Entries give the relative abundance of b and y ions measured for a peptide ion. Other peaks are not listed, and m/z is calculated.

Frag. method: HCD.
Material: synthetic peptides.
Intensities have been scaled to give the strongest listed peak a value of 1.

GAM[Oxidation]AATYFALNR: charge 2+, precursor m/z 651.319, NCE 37
129.066   0.060 = b(2)
175.119   0.230 = y(1)
276.101   0.520 = b(3)
289.162   0.100 = y(2)
347.138   0.180 = b(4)
402.246   0.120 = y(3)
418.175   0.060 = b(5)
473.283   0.230 = y(4)
620.352   0.440 = y(5)
783.415   0.490 = y(6)
884.462   1.000 = y(7)
955.500   0.690 = y(8)
1026.537   0.610 = y(9)

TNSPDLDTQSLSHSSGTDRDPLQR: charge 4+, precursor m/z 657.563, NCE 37
175.119   0.160 = y(1)
216.098   0.500 = b(2)
303.130   0.120 = b(3)
303.178   0.020 = y(2)
392.725   0.070 = y(6) 2+
456.892   0.020 = y(12) 3+
485.903   0.020 = y(13) 3+
513.314   1.000 = y(4)
523.597   0.010 = y(14) 3+
552.608   0.030 = y(15) 3+
572.789   0.060 = y(10) 2+
595.294   0.020 = y(16) 3+
616.305   0.160 = y(11) 2+
628.341   0.030 = y(5)
628.977   0.040 = y(17) 3+
667.319   0.060 = y(18) 3+
684.834   0.140 = y(12) 2+
705.014   0.050 = y(19) 3+
728.350   0.320 = y(13) 2+
743.356   0.060 = y(20) 3+
775.707   0.040 = y(21) 3+
784.442   0.050 = y(6)
784.892   0.120 = y(14) 2+
828.408   0.310 = y(15) 2+
892.438   0.130 = y(16) 2+
942.962   0.170 = y(17) 2+
1000.475   0.160 = y(18) 2+
1057.017   0.080 = y(19) 2+
1114.531   0.060 = y(20) 2+

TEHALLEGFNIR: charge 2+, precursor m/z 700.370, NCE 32
175.119   0.120 = y(1)
231.098   0.050 = b(2)
288.203   0.040 = y(2)
368.156   0.590 = b(3)
402.246   0.030 = y(3)
439.194   0.470 = b(4)
549.314   0.030 = y(4)
552.278   0.240 = b(5)
585.325   0.820 = y(10) 2+
606.336   0.430 = y(5)
649.846   0.030 = y(11) 2+
665.362   0.100 = b(6)
735.378   0.510 = y(6)
794.404   0.050 = b(7)
848.462   0.790 = y(7)
961.547   1.000 = y(8)
1032.584   0.990 = y(9)
1112.537   0.010 = b(10)
1169.643   0.140 = y(10)

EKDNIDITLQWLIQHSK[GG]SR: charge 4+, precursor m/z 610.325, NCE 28
175.119   0.020 = y(1)
262.151   0.020 = y(2)
358.167   0.030 = b(6) 2+
364.694   0.050 = y(5) 2+
414.709   0.020 = b(7) 2+
423.567   0.030 = y(9) 3+
428.723   0.050 = y(6) 2+
465.232   0.070 = b(8) 2+
466.253   0.060 = y(10) 3+
485.265   0.260 = y(7) 2+
487.215   0.040 = b(4)
503.948   0.050 = y(11) 3+
504.289   0.080 = y(3)
521.774   0.020 = b(9) 2+
537.630   0.020 = y(12) 3+
541.807   0.380 = y(8) 2+
575.325   0.010 = y(13) 3+
585.804   0.020 = b(10) 2+
591.321   0.110 = y(4)
600.299   0.040 = b(5)
634.847   1.000 = y(9) 2+
678.843   0.030 = b(11) 2+
689.376   0.010 = y(16) 3+
698.876   0.650 = y(10) 2+
715.326   0.320 = b(6)
728.380   0.190 = y(5)
755.418   0.450 = y(11) 2+
791.927   0.010 = b(13) 2+
805.942   0.420 = y(12) 2+
828.410   0.140 = b(7)
856.438   0.170 = y(6)
862.484   0.080 = y(13) 2+
919.997   0.050 = y(14) 2+
929.457   0.180 = b(8)
969.522   0.100 = y(7)
1042.542   0.050 = b(9)
1082.607   0.050 = y(8)
1170.600   0.030 = b(10)
1268.686   0.020 = y(9)

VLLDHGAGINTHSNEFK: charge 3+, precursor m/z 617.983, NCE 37
147.113   0.650 = y(1)
213.160   0.830 = b(2)
294.181   1.000 = y(2)
381.182   0.230 = y(6) 2+
431.706   0.040 = y(7) 2+
441.271   0.030 = b(4)
488.728   0.040 = y(8) 2+
537.267   0.320 = y(4)
578.330   0.200 = b(5)
609.299   0.060 = y(11) 2+
624.299   0.820 = y(5)
635.351   0.140 = b(6)
637.810   0.190 = y(12) 2+
658.341   0.040 = b(13) 2+
706.339   0.510 = y(13) 2+
715.363   0.060 = b(14) 2+
761.358   0.500 = y(6)
763.410   0.400 = b(8)
763.853   0.060 = y(14) 2+
820.395   0.050 = y(15) 2+
862.405   0.310 = y(7)
876.494   0.170 = b(9)
976.448   0.360 = y(8)
990.537   0.150 = b(10)
1089.532   0.060 = y(9)
1091.584   0.060 = b(11)
1146.554   0.210 = y(10)
1217.591   0.120 = y(11)
1274.612   0.320 = y(12)

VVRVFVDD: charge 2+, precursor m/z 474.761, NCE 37
134.045   0.460 = y(1)
199.144   0.060 = b(2)
249.072   0.490 = y(2)
355.245   0.250 = b(3)
454.314   0.190 = b(4)
601.382   1.000 = b(5)
700.450   0.440 = b(6)
750.378   0.190 = y(6)
815.477   0.350 = b(7)
849.446   0.100 = y(7)

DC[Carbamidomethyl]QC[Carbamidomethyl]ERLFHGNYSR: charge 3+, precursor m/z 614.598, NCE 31
175.119   0.120 = y(1)
262.151   0.010 = y(2)
276.065   0.260 = b(2)
367.172   0.430 = y(6) 2+
404.123   0.050 = b(3)
425.153   0.150 = b(6) 2+
425.214   0.040 = y(3)
440.707   0.060 = y(7) 2+
481.695   0.060 = b(7) 2+
497.249   0.010 = y(8) 2+
539.257   0.120 = y(4)
555.229   0.010 = b(8) 2+
575.299   0.210 = y(9) 2+
596.279   0.930 = y(5)
623.758   0.120 = b(9) 2+
639.821   0.230 = y(10) 2+
652.269   0.050 = b(10) 2+
709.290   0.020 = b(11) 2+
719.836   0.790 = y(11) 2+
733.338   0.450 = y(6)
783.865   1.000 = y(12) 2+
790.822   0.030 = b(12) 2+
849.298   0.090 = b(6)
863.880   0.040 = y(13) 2+
880.406   0.100 = y(7)
962.382   0.150 = b(7)
993.490   0.030 = y(8)
1109.450   0.290 = b(8)

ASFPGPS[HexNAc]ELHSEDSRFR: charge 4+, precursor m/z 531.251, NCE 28
159.076   0.150 = b(2)
175.119   0.060 = y(1)
283.164   0.820 = y(4) 2+
306.145   0.030 = b(3)
340.677   0.010 = y(5) 2+
382.860   0.040 = y(9) 3+
403.198   0.010 = b(4)
448.715   0.060 = y(7) 2+
517.244   0.070 = y(8) 2+
554.929   0.020 = y(12) 3+
565.320   0.090 = y(4)
573.786   0.090 = y(9) 2+
606.287   1.000 = y(14) 3+
638.307   0.060 = y(10) 2+
680.347   0.040 = y(5)
831.890   0.050 = y(12) 2+
860.400   0.110 = y(13) 2+
908.927   0.040 = y(14) 2+

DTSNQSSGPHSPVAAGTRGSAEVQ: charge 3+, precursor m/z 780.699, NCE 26
147.076   1.000 = y(1)
217.082   0.175 = b(2)
246.145   0.299 = y(2)
304.114   0.010 = b(3)
418.157   0.031 = b(4)
546.215   0.072 = b(5)
621.826   0.010 = y(13) 2+
633.247   0.031 = b(6)
647.787   0.041 = b(13) 2+
683.305   0.031 = b(14) 2+
718.824   0.021 = b(15) 2+
733.871   0.021 = y(15) 2+
746.379   0.021 = y(7)
747.334   0.021 = b(16) 2+
782.397   0.041 = y(16) 2+
810.908   0.082 = y(17) 2+
847.427   0.021 = y(8)
854.424   0.144 = y(18) 2+
875.909   0.041 = b(18) 2+
897.940   0.309 = y(19) 2+
904.448   0.134 = y(9)
947.936   0.031 = b(20) 2+
961.969   0.103 = y(20) 2+
975.485   0.113 = y(10)
983.454   0.072 = b(21) 2+
1011.413   0.041 = b(10)
1018.991   0.134 = y(21) 2+
1046.522   0.113 = y(11)
1047.975   0.866 = b(22) 2+
1062.507   0.247 = y(22) 2+
1097.510   0.711 = b(23) 2+
1242.644   0.052 = y(13)
1294.566   0.010 = b(13)

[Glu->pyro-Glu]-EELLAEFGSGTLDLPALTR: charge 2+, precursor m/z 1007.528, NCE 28
175.119   0.130 = y(1)
241.082   0.010 = b(2)
276.167   0.190 = y(2)
354.166   0.410 = b(3)
389.251   0.100 = y(3)
460.288   0.030 = y(4)
467.250   0.960 = b(4)
500.295   0.010 = y(9) 2+
538.287   0.790 = b(5)
557.341   1.000 = y(5)
667.330   0.410 = b(6)
670.425   0.460 = y(6)
674.367   0.020 = y(13) 2+
785.452   0.280 = y(7)
814.398   0.090 = b(7)
871.420   0.050 = b(8)
898.536   0.160 = y(8)
958.452   0.030 = b(9)
999.583   0.120 = y(9)
1056.605   0.280 = y(10)
1116.521   0.010 = b(11)
1143.637   0.220 = y(11)
1200.658   0.620 = y(12)
1347.727   0.460 = y(13)
1476.769   0.190 = y(14)
1547.806   0.090 = y(15)

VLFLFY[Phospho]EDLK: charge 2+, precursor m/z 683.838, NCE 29
147.113   0.060 = y(1)
213.160   0.530 = b(2)
260.197   0.100 = y(2)
360.228   0.300 = b(3)
375.224   0.040 = y(3)
447.686   0.050 = y(6) 2+
473.312   0.020 = b(4)
504.266   0.050 = y(4)
577.762   0.080 = y(8) 2+
634.304   0.020 = y(9) 2+
747.296   0.260 = y(5)
894.365   1.000 = y(6)
1007.449   0.650 = y(7)
1154.517   0.810 = y(8)
1267.601   0.060 = y(9)

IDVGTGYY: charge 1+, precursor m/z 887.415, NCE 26
182.081   0.090 = y(1)
229.118   0.140 = b(2)
328.187   0.140 = b(3)
345.145   0.430 = y(2)
385.208   0.170 = b(4)
402.166   0.190 = y(3)
486.256   0.500 = b(5)
503.214   0.430 = y(4)
543.277   0.610 = b(6)
560.235   0.590 = y(5)
659.304   0.810 = y(6)
706.341   1.000 = b(7)
774.330   0.080 = y(7)